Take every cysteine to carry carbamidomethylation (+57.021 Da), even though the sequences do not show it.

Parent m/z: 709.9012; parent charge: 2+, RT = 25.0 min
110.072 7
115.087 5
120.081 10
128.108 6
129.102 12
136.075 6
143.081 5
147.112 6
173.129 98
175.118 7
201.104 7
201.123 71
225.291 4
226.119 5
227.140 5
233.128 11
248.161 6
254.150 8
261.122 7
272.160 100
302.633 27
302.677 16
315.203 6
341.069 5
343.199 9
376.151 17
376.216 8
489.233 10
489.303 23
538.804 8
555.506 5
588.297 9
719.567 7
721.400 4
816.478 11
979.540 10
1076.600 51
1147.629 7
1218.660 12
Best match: SIAAPYDLVLQTK
Chance of being right: 0.99
Modified residues: none
Molecular formula: C65H107N15O20
Calculated mass: 1417.7817 Da
Matched intensity: 81%
Bonds covered: 9 of 12
From protein: PdxS/SNZ N-terminal domain-containing protein (LOC100842713, I1H4K1)
Species: Brachypodium distachyon
Observed mass: 1417.788 Da
Annotation:
272.16,b3
173.13,a2
201.12,b2
1076.60,y9
489.30,y4
376.15,int(PYD)
129.10,y1-H2O
1218.66,y11
816.48,y7
233.13,int(PY-CO)
489.23,int(PYDL)
979.54,y8
343.20,b4
254.15,b3-H2O
538.80,y9++
376.22,y3
261.12,int(PY)
1147.63,y10
147.11,y1
315.20,a4
136.08,Y immonium
248.16,y2
143.08,int(AA)
115.09,int(AA-CO)

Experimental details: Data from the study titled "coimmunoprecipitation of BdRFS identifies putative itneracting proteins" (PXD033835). Species of origin: Brachypodium distachyon. Recorded for this sample: material: leaf; health: healthy; extract: co-immunoprecipitation eluate, in-gel trypsin digest. Protease used: trypsin. Instrument: Q Exactive HF, HCD.